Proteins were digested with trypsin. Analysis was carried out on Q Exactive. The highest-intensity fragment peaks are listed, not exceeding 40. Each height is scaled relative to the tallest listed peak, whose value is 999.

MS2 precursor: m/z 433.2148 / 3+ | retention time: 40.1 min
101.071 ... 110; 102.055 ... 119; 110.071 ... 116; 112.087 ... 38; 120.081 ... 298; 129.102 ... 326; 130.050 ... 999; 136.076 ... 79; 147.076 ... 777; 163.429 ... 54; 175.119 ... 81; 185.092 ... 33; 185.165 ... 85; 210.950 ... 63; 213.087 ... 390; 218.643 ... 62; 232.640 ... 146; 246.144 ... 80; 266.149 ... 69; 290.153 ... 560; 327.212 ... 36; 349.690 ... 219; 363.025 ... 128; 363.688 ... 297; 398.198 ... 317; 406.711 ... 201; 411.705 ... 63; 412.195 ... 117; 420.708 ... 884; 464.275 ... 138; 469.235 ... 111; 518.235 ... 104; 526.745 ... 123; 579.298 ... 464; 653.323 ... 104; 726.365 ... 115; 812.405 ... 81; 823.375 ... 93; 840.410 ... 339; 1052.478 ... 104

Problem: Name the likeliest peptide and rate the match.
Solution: RLGHDFNPDVQ
Match confidence: high

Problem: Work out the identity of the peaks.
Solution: 101.071 is imm(Q), 110.071 is imm(H), 112.087 is imm(R-NH3), 120.081 is imm(F), 130.050 is y1-NH3+, 147.076 is y1+, 185.092 is int PD-CO, 213.087 is int PD, 232.640 is b4++, 246.144 is y2+, 290.153 is b5++, 327.212 is b3+, 363.688 is b6++, 411.705 is b7-H2O++, 412.195 is b7-NH3++, 420.708 is b7++, 464.275 is b4+, 469.235 is b8++, 518.235 is b9-NH3++, 526.745 is b9++, 579.298 is b5+, 726.365 is b6+, 840.410 is b7+

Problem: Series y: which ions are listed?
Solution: y1 and y2.

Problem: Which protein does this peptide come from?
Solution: Globin domain-containing protein (LOC100515788, A0A8D0K794), residues 200 to 210 (not unique: other genes encoding it, 3).

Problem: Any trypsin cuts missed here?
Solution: The chain stayed uncut after R1, which makes 1.